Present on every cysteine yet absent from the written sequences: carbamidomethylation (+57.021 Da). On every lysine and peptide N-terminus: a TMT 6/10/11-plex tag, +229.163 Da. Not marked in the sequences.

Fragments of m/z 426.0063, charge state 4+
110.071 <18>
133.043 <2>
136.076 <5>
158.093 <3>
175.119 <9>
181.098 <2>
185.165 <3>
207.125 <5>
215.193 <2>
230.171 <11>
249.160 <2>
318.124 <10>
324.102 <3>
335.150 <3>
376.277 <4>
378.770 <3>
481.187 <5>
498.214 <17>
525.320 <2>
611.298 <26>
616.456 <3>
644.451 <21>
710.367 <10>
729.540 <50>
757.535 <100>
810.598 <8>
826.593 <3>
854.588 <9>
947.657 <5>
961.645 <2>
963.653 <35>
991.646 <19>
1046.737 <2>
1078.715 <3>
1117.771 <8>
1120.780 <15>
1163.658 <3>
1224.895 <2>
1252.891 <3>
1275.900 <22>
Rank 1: KGLPHVIYCR (confident)
Modifications: only the fixed ones | Measured neutral mass: 1699.996 Da
What each peak is: {"b3": 757.535, "a3": 729.540, "a5": 963.653, "y4": 611.298, "b2": 644.451, "b5": 991.646, "imm(H)": 110.071, "y3": 498.214, "whole tag": 230.171, "y5": 710.367, "y2-NH3": 318.124, "y1": 175.119, "b4": 854.588, "imm(Y)": 136.076, "y3-NH3": 481.187, "y2": 335.150, "int. YC": 324.102, "a4": 826.593, "a2": 616.456, "y1-NH3": 158.093, "imm(C(cam))": 133.043}

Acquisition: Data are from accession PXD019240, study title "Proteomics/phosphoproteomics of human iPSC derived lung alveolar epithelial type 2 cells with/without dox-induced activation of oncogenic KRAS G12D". Organism of origin: Homo sapiens. Cleaved with trypsin. Data were collected on Q Exactive HF-X. The software merged each recognised isotope cluster into one peak at charge 1.